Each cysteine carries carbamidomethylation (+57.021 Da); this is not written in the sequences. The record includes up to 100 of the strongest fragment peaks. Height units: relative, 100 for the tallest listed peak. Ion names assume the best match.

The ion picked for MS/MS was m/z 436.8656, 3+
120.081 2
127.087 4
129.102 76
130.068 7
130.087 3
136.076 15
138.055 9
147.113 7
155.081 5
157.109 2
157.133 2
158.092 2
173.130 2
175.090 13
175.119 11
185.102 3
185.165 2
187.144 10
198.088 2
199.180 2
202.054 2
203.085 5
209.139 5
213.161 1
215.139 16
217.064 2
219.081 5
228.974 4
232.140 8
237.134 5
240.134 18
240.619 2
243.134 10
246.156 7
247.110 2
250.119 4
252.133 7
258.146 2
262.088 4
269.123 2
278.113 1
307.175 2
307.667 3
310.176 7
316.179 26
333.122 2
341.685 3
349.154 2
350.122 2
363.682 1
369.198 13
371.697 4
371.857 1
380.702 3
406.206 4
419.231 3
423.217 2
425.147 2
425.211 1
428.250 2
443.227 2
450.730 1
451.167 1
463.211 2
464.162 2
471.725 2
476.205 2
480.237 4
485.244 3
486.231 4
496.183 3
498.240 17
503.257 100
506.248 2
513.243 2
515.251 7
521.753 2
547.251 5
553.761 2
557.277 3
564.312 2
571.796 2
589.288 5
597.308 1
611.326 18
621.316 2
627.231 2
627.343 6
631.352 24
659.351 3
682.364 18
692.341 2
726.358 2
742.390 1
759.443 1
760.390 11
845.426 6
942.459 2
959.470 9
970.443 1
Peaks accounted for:
175.119 → y1 +R
232.140 → y2 +G
369.198 → y3 +H
185.102 → y3²⁺
498.240 → y4 +E
611.326 → y5 +I
682.364 → y6 +A
341.685 → y6²⁺
845.426 → y7 +Y
423.217 → y7²⁺
959.470 → y8 +N
480.237 → y8²⁺
553.761 → y9²⁺ +M[Oxidation]
203.085 → b2 +MA
350.122 → b3 +M[Oxidation]
464.162 → b4 +N
627.231 → b5 +Y
157.109 → y1-H2O
158.092 → y1-NH3
240.619 → y4-H2O²⁺
471.725 → y8-NH3²⁺
521.753 → y9-CH4SO²⁺
175.090 → a2
333.122 → AM[Oxidation]N internal
425.147 → M[Oxidation]NY internal
496.183 → AM[Oxidation]NY internal
136.076 → immonium Y
Best hit: MAM[Oxidation]NYAIEHGR - 0.70; alternatively M[Oxidation]AMNYAIEHGR - 0.30
The fragments leave the site open.
Measured neutral mass: 1307.575 Da

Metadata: The sample: organism: Metallosphaera javensis and Candidatus Micrarchaeota ARM-1; material: whole cells; treatment: co-culture with symbiont ARM-1. Digestion: trypsin. The spectra come from Orbitrap Exploris 480, and fragmentation was by HCD.